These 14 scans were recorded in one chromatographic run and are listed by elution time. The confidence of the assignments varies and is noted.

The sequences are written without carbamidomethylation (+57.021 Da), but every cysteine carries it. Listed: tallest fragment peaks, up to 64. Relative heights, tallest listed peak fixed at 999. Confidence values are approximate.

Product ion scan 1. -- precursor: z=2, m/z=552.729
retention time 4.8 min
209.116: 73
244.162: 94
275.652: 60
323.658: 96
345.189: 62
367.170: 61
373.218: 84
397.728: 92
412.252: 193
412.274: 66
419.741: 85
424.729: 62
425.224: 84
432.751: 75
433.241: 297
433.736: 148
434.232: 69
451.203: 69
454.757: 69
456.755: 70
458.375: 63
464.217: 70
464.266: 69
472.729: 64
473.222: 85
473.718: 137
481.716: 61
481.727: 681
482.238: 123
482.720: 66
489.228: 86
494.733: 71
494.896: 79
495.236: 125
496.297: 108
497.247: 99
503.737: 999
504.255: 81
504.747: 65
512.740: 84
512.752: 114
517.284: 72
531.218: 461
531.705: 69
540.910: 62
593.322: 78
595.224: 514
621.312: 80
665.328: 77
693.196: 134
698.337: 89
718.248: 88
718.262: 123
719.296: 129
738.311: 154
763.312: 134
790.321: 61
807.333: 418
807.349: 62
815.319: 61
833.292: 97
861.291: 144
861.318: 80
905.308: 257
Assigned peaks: y2 at 244.162 | y4 at 412.252 | b5 at 693.196 | b7 at 861.291 | b5-H3PO4 at 595.224 | b7-H3PO4 at 763.312 | a7 at 833.292 | precursor-H3PO4²⁺ at 503.737 | internal-RST at 345.189
Putative IDs:
- S[+79.9663]RSTT[+79.9663]PAPK, probability 25%
- SRS[+79.9663]TT[+79.9663]PAPK, probability 20%
- S[+79.9663]RS[+79.9663]TTPAPK, probability 20%
- S[+79.9663]RST[+79.9663]TPAPK, probability 10%
Same sequence; the site is what is uncertain.
Measured neutral mass: 1103.443 Da

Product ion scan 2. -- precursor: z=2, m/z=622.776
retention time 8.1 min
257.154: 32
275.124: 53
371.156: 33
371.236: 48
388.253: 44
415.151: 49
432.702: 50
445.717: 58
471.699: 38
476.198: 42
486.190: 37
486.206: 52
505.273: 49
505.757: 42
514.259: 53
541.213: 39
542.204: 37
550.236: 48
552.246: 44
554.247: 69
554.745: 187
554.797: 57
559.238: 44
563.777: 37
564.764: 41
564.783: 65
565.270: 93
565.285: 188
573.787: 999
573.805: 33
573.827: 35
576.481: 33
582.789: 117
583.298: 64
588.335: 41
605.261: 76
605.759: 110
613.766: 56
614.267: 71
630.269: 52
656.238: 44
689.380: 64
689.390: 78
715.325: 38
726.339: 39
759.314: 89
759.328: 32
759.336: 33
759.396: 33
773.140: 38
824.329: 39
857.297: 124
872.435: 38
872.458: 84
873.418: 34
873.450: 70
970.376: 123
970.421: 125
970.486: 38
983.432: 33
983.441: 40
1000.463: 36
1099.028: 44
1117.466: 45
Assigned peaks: y3 at 388.253 | y5 at 588.335 | y6 at 689.380 | y8 at 970.421 | y9²⁺ at 554.247 | b2 at 275.124 | b7 at 857.297 | b8 at 970.376 | y8-H3PO4 at 872.458 | b3-H2O at 371.156 | b5-H3PO4 at 559.238 | b6-H3PO4 at 630.269 | b7-H3PO4 at 759.314 | b9-H3PO4 at 1000.463 | b9-NH3²⁺ at 541.213 | precursor-H3PO4²⁺ at 573.787 | precursor-H2O²⁺ at 613.766 | precursor-NH3²⁺ at 614.267
Putative IDs:
- HHNS[+79.9663]TAELQK, probability 70%
- HHNST[+79.9663]AELQK, probability 30%
Same sequence; the site is what is uncertain.
Measured neutral mass: 1243.537 Da

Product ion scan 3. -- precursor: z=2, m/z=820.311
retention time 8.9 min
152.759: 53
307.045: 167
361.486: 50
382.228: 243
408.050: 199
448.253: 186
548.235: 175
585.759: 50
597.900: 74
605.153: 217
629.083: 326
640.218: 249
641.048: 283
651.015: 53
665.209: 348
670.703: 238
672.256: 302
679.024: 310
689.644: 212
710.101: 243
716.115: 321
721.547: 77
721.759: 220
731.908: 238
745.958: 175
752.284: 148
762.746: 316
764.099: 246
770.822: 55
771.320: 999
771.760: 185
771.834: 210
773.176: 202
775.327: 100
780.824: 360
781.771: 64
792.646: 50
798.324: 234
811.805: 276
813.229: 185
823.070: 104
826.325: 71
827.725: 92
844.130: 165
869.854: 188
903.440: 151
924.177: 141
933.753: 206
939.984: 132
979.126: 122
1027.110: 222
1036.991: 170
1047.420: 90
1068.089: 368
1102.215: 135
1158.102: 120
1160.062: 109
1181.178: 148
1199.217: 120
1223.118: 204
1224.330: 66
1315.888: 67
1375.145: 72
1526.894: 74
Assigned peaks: y4 at 448.253 | b6 at 640.218 | precursor-H3PO4²⁺ at 771.320 | precursor-NH3²⁺ at 811.805
Putative IDs:
- RGSGS[+79.9663]DQES[+79.9663]QSVSR, probability 30%
- RGS[+79.9663]GSDQES[+79.9663]QSVSR, probability 15%
Same sequence; the site is what is uncertain.
Measured neutral mass: 1638.607 Da

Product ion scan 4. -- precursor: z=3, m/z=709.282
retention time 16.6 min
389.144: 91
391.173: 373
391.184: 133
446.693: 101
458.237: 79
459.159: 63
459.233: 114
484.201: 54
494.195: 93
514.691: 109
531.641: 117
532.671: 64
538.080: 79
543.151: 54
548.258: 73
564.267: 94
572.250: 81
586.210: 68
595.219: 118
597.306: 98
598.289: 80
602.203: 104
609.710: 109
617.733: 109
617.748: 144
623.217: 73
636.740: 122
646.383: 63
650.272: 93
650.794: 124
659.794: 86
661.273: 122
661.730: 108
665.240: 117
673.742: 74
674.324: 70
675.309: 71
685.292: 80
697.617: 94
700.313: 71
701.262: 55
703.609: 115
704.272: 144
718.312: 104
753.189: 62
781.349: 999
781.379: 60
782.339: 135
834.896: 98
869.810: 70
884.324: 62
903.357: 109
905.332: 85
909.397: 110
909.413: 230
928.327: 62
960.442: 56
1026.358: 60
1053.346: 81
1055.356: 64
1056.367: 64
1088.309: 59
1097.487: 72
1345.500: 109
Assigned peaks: y6 at 781.349 | y6²⁺ at 391.173 | y7 at 909.397 | b11 at 1345.500 | y7-NH3²⁺ at 446.693 | precursor-NH3³⁺ at 703.609
Putative IDs:
- DGSSNHVY[+79.9663]NYQPCDHPR, probability 30%
- DGSSNHVYNY[+79.9663]QPCDHPR, probability 10%
- DGSS[+79.9663]NHVYNYQPCDHPR, probability 10%
- DGS[+79.9663]SNHVYNYQPCDHPR, probability 5%
Same sequence; the site is what is uncertain.
Measured neutral mass: 2124.824 Da

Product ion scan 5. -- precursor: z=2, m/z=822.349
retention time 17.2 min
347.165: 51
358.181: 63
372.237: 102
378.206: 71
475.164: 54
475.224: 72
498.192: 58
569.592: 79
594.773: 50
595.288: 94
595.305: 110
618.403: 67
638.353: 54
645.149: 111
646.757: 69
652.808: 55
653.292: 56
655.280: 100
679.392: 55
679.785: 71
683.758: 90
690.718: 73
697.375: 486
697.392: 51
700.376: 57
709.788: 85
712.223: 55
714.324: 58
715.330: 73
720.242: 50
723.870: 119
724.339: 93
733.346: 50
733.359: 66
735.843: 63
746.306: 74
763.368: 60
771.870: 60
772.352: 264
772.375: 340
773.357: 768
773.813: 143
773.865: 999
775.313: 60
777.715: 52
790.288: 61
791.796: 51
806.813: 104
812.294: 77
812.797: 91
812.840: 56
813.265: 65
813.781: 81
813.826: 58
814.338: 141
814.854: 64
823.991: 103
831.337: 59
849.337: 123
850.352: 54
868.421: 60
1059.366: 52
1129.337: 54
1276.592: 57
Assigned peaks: y3 at 347.165 | y6 at 697.375 | b5-H2O at 475.164 | b9-H3PO4 at 849.337 | precursor-H3PO4²⁺ at 773.357 | precursor-NH3²⁺ at 813.826 | precursor-H3PO4²⁺+i at 773.865
Putative IDs:
- GCTSSSSLS[+79.9663]PPRGDR, probability 55%
Measured neutral mass: 1642.683 Da

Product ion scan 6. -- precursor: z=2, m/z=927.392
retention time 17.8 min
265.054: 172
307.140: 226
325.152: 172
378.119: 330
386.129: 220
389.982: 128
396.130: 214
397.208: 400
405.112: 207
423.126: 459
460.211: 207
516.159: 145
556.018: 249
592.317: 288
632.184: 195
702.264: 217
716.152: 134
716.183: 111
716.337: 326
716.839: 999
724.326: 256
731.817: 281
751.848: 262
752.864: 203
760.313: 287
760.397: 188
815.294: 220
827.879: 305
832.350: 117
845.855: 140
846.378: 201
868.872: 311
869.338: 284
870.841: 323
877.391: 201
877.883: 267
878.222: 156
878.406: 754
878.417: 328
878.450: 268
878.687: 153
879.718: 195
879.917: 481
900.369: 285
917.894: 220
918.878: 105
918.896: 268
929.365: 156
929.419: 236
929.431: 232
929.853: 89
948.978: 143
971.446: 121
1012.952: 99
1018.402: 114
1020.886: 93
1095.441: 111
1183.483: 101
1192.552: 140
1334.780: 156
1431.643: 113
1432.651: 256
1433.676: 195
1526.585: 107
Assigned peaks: y3 at 397.208 | y8 at 846.378 | y12 at 1192.552 | y15 at 1431.643 | y15²⁺ at 716.337 | y16²⁺ at 751.848 | b2 at 265.054 | b4 at 423.126 | b12 at 1095.441 | b4-H3PO4 at 325.152 | b4-H2O at 405.112 | b17-H2O at 1526.585 | precursor-H3PO4²⁺ at 878.406 | precursor-NH3²⁺ at 918.878
Putative IDs:
- S[+79.9663]PSAPAATSSASSSTSSYK, probability 85%
Share of listed intensity explained: 24%
Measured neutral mass: 1852.769 Da

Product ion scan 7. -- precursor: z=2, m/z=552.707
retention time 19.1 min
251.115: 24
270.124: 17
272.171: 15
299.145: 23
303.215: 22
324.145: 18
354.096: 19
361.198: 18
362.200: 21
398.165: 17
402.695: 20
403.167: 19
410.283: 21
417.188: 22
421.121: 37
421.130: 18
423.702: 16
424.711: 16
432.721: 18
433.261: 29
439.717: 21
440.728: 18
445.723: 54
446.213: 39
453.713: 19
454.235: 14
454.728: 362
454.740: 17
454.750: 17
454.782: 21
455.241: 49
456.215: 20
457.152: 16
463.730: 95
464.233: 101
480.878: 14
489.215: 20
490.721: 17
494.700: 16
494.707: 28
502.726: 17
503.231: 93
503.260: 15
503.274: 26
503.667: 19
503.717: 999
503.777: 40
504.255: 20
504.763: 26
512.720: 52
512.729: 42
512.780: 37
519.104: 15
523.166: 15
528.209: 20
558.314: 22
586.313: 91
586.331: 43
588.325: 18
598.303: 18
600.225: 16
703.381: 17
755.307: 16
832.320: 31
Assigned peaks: y2 at 272.171 | y5 at 503.260 | precursor-H3PO4²⁺ at 503.717
Putative IDs:
- NY[+79.9663]DESGSPR, probability 35%
- NYDESGS[+79.9663]PR, probability 30%
- NYDES[+79.9663]GSPR, probability 10%
Same sequence; the site is what is uncertain.
Measured neutral mass: 1103.399 Da

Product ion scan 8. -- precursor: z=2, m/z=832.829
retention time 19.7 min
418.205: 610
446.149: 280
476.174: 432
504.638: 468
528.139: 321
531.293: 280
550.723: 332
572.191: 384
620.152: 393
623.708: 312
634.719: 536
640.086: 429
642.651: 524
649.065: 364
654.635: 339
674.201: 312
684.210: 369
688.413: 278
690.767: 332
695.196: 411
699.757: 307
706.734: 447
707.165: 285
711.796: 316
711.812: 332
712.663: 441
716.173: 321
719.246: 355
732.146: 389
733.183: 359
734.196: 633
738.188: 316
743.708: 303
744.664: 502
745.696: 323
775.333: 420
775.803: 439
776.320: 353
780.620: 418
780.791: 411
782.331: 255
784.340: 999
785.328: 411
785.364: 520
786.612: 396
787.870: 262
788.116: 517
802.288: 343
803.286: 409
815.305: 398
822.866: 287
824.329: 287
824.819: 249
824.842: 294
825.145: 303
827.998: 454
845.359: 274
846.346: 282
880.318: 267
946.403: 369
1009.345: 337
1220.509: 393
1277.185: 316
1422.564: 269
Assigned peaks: y3 at 418.205 | y4 at 531.293 | y6 at 845.359 | y7 at 946.403 | y13²⁺ at 775.803 | b4 at 446.149 | b7 at 719.246 | b6-H2O at 572.191 | b8-H2O at 802.288
Putative IDs:
- NEDSGSETAY[+79.9663]LENR, probability 85%
Share of listed intensity explained: 14%
Measured neutral mass: 1663.643 Da

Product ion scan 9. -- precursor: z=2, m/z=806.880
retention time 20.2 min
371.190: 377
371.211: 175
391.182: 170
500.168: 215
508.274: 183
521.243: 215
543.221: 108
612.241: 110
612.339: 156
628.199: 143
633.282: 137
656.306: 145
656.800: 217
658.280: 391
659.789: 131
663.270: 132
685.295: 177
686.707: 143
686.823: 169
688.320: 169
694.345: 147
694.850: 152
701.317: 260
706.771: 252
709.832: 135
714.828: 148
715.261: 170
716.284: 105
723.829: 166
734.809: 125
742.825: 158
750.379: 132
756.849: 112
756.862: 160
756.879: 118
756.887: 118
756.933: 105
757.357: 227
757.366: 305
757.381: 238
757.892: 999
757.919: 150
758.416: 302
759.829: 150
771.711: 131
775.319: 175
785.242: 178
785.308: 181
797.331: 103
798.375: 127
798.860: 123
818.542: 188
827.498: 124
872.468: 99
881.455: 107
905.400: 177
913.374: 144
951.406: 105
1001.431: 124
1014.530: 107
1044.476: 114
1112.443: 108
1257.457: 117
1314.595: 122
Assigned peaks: y3 at 391.182 | y8 at 1001.431 | b3 at 371.190 | b5 at 612.339 | y6-H3PO4 at 688.320 | y9-NH3 at 1112.443 | precursor-H3PO4²⁺ at 757.892 | precursor-NH3²⁺ at 798.375
Putative IDs:
- LEQIQSKDS[+79.9663]LDEK, probability 65%
- LEQIQS[+79.9663]KDSLDEK, probability 25%
Same sequence; the site is what is uncertain.
Measured neutral mass: 1611.745 Da

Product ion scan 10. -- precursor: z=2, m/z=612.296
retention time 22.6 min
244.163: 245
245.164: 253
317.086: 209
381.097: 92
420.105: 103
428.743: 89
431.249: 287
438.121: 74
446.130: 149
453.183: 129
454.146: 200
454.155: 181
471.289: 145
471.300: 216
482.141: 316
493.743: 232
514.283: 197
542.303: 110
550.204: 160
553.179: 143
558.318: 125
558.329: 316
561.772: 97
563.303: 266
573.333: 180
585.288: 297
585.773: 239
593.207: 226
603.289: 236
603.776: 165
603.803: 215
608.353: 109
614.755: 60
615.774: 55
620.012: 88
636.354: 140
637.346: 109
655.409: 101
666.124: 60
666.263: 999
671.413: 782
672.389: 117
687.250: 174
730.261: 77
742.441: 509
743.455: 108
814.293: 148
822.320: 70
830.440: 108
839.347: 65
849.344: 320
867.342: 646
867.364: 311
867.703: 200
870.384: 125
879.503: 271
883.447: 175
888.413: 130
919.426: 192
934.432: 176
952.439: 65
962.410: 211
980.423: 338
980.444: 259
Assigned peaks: y2 at 244.163 | y4 at 471.289 | y5 at 558.329 | y6 at 671.413 | y7 at 742.441 | y8 at 879.503 | y9²⁺ at 561.772 | b3 at 482.141 | b4 at 553.179 | b5 at 666.263 | b7 at 867.342 | b8 at 980.423 | y8-H2O²⁺ at 431.249 | b7-H2O at 849.344 | b8-H2O at 962.410 | a2 at 317.086 | a3 at 454.146 | a7 at 839.347 | precursor-H3PO4²⁺ at 563.303 | precursor-H2O²⁺ at 603.289 | precursor-NH3²⁺ at 603.776 | internal-Y[+79.9663]H at 381.097
Putative IDs:
- TY[+79.9663]HALSNLPK, probability 99%
Share of listed intensity explained: 52%
Measured neutral mass: 1222.577 Da

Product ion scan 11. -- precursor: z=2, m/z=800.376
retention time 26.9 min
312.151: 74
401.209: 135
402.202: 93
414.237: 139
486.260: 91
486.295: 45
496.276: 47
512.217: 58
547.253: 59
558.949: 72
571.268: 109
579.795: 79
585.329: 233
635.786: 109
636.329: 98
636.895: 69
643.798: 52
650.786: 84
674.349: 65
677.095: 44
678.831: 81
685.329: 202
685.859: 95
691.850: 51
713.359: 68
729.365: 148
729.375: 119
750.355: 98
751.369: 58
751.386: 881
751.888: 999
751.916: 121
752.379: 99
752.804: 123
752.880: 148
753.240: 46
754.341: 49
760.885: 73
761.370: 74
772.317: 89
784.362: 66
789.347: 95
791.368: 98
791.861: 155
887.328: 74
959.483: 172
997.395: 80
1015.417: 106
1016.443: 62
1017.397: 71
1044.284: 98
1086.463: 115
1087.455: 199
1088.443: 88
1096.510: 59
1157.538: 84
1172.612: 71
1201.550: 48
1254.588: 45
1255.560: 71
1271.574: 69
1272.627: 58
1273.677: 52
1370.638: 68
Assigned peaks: y4 at 512.217 | y7 at 887.328 | y8 at 1015.417 | y9 at 1086.463 | y11²⁺ at 635.786 | y12²⁺ at 685.329 | b4 at 401.209 | b6 at 585.329 | b9 at 959.483 | b11 at 1255.560 | y4-H3PO4 at 414.237 | y7-H3PO4 at 789.347 | y8-H2O at 997.395 | y11-H3PO4 at 1172.612 | y12-H3PO4²⁺ at 636.329 | b3-H2O at 312.151 | b5-H2O at 496.276 | b11-H3PO4 at 1157.538 | b12-H3PO4 at 1254.588 | precursor-H3PO4²⁺ at 751.386 | precursor-H2O²⁺ at 791.368 | precursor-NH3²⁺ at 791.861 | precursor-H3PO4²⁺+i at 751.888
Putative IDs:
- TEVALAKDMES[+79.9663]PTK, probability 75%
- TEVALAKDMESPT[+79.9663]K, probability 20%
Same sequence; the site is what is uncertain.
Measured neutral mass: 1598.737 Da

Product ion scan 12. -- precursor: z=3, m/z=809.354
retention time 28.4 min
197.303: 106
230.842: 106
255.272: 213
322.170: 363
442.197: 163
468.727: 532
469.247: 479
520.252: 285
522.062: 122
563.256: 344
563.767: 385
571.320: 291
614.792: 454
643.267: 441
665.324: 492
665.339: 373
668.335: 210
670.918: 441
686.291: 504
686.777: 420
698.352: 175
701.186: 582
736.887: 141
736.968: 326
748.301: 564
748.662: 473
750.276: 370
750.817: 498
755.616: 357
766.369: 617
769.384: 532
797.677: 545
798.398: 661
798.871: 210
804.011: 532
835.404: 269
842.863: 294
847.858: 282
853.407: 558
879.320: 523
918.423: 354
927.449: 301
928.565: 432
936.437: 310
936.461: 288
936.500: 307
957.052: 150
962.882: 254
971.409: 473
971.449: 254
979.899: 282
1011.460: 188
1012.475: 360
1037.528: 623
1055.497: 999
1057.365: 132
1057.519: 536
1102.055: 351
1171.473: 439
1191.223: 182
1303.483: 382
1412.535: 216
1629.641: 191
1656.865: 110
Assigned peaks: y7 at 798.398 | y8 at 927.449 | y11²⁺ at 686.291 | b6 at 665.324 | b7 at 766.369 | b8 at 853.407 | b10 at 1055.497 | b17²⁺ at 979.899 | b8-H2O at 835.404 | b9-H2O at 936.437 | b9-H2O²⁺ at 468.727 | b17-NH3²⁺ at 971.409
Putative IDs:
- HGDEIITSTTSNY[+79.9663]ETQTFSSK, probability 85%
Share of listed intensity explained: 26%
Measured neutral mass: 2425.040 Da

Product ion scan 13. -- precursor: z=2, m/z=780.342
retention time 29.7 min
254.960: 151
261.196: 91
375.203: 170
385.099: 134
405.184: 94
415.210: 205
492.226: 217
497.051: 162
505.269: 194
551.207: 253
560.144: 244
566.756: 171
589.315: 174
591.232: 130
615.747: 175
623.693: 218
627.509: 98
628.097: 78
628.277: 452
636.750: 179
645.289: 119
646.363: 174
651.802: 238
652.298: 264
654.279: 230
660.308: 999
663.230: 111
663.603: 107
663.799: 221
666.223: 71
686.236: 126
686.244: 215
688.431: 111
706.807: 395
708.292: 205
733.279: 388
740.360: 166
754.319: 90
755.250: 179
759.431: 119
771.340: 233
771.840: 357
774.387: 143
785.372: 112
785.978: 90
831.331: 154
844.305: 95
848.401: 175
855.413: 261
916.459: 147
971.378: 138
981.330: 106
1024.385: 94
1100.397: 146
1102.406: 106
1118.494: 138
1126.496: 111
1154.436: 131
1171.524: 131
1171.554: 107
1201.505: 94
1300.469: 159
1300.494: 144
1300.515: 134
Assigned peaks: y5 at 589.315 | y7 at 759.431 | y12²⁺ at 706.807 | b5 at 686.236 | b8 at 971.378 | b9 at 1100.397 | b11 at 1300.494 | y11-H2O²⁺ at 654.279 | precursor-H2O²⁺ at 771.340 | precursor-NH3²⁺ at 771.840
Putative IDs:
- FSAHY[+79.9663]DAVEAELK, probability 98%
Share of listed intensity explained: 18%
Measured neutral mass: 1558.669 Da

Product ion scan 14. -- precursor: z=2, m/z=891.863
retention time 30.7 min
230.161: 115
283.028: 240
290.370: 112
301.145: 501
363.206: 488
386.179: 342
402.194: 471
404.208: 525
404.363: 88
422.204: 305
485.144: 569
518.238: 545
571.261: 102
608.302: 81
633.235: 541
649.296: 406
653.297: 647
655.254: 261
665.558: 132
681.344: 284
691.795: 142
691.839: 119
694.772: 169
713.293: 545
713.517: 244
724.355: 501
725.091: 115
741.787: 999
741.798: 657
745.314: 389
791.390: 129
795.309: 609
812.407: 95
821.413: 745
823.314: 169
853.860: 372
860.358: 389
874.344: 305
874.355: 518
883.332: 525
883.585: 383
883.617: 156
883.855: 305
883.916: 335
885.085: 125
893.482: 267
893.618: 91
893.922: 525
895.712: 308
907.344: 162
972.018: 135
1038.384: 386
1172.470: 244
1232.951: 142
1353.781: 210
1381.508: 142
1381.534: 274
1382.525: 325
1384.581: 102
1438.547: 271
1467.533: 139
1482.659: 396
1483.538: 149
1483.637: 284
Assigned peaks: y3 at 518.238 | y6 at 907.344 | y7 at 1038.384 | y10 at 1381.534 | y11²⁺ at 741.787 | b3 at 301.145 | b4 at 402.194 | b7 at 745.314 | precursor-NH3²⁺ at 883.332
Putative IDs:
- NSVTPDMMEEMY[+79.9663]KK, probability 90%
Share of listed intensity explained: 21%
Measured neutral mass: 1781.711 Da

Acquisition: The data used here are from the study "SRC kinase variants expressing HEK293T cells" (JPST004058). Biological source: Homo sapiens. Conditions of this sample: strain: HEK293T; material: cell lysate; extract: TiO2 phosphopeptide enrichment. Proteins were subjected to digestion with trypsin.